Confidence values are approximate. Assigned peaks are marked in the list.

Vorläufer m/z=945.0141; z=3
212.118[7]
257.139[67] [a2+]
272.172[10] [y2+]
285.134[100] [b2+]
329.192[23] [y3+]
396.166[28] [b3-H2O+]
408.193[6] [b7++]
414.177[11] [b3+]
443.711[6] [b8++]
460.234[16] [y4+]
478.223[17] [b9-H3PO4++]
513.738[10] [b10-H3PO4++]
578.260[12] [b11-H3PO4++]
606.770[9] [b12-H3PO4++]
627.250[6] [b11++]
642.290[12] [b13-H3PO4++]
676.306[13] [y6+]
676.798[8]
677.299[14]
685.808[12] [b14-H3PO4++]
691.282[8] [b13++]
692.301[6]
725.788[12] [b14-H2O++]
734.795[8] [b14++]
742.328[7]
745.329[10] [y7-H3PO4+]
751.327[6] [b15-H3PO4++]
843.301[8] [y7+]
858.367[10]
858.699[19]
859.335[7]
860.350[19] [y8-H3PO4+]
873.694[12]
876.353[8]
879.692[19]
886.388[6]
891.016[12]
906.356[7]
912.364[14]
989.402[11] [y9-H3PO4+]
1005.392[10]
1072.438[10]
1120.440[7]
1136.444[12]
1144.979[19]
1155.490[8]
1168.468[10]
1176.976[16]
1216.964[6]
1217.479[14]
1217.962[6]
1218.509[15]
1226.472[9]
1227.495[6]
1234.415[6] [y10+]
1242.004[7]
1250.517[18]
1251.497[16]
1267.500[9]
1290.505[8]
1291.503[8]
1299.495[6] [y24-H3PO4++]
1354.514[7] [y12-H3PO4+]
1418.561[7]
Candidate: HFESTGRAS(ph)AEGASMM(ox)EDS(ph)SEMGPR (85%); or HFES(ph)TGRASAEGASMM(ox)EDS(ph)SEMGPR (5%)
The fragments leave the site open.
PTMs: phosphorylation on S9, oxidation on M16 and phosphorylation on S19; Chemical formula: C105H167N33O49P2S3; Cleavages seen: 13 of 24; Measured neutral mass: 2832.020 Da

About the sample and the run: organism=Xenopus tropicalis. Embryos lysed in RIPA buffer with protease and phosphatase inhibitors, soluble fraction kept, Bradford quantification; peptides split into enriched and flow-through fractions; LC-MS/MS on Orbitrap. Experimental condition: material: whole embryo lysate, soluble fraction; genotype: wild type; treatment: uninjected control; time: stage 10. MS used: LTQ Orbitrap Elite.